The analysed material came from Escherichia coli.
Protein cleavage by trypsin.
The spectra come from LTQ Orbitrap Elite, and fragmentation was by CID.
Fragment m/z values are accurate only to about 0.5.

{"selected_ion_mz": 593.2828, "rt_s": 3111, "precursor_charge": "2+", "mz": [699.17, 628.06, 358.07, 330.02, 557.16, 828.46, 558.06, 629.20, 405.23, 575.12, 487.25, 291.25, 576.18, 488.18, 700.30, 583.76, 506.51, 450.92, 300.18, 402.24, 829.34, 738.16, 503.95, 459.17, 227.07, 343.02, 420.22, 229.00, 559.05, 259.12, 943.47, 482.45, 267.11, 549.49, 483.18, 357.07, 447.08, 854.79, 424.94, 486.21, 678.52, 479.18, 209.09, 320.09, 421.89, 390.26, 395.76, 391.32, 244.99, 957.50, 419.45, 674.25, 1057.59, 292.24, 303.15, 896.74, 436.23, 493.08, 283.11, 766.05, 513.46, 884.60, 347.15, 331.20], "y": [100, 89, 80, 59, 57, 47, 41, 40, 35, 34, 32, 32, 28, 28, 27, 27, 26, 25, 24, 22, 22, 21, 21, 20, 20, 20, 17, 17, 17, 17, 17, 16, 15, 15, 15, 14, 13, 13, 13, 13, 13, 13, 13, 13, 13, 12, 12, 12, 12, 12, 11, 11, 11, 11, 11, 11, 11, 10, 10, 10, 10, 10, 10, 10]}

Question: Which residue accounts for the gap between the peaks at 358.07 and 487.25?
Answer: Spacing 129.18 -> glutamate (E), residue mass 129.04.

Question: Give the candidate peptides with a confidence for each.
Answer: (pyro)-QFVEAAHESGK (99%)

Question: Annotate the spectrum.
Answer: 259.12 [b2]; 291.25 [y3]; 330.02 [a3]; 358.07 [b3]; 420.22 [y4]; 459.17 [a4]; 487.25 [b4]; 557.16 [y5]; 628.06 [y6]; 699.17 [y7]; 700.30 [y7 isotope]; 828.46 [y8]; 829.34 [y8 isotope]

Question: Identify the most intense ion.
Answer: You are looking at y7 at m/z 699.17, which corresponds to the last 7 residues (AAHESGK), charge 1+.

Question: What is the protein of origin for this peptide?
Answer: Uncharacterized oxidoreductase YgjR (ygjR, P42599), residues 15 to 25.

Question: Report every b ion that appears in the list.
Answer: b2, b3 and b4.